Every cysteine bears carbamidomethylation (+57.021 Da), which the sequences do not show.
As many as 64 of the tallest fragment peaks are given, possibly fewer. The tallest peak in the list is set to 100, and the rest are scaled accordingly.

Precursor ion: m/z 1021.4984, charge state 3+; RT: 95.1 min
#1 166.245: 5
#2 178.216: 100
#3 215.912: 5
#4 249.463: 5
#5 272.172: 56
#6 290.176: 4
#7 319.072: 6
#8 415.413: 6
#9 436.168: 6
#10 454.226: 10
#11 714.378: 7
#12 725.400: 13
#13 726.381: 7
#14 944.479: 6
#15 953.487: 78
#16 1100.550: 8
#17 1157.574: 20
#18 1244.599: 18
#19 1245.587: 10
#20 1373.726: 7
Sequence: LTEK[+114.0429]QTEVETVMSEVSGFPMPQLDPR
Confidence: 0.90
Modified residues: a diglycine remnant of ubiquitin on K4
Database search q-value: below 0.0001
Observed mass: 3061.473 Da
Ion assignments:
272.17 y2
714.38 b5
725.40 y6
944.48 b7
953.49 y8
1100.55 y9
1157.57 y10
1244.60 y11

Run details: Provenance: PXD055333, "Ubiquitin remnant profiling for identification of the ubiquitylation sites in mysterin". The origin of the sample is Homo sapiens. Conditions of this sample: strain: HEK293T; material: cells; genotype: mysterin wild type overexpression; extract: K-ε-GG ubiquitin remnant peptide enrichment. The proteins had been digested by trypsin. Mass spectrometer Orbitrap Fusion Lumos, fragmentation HCD.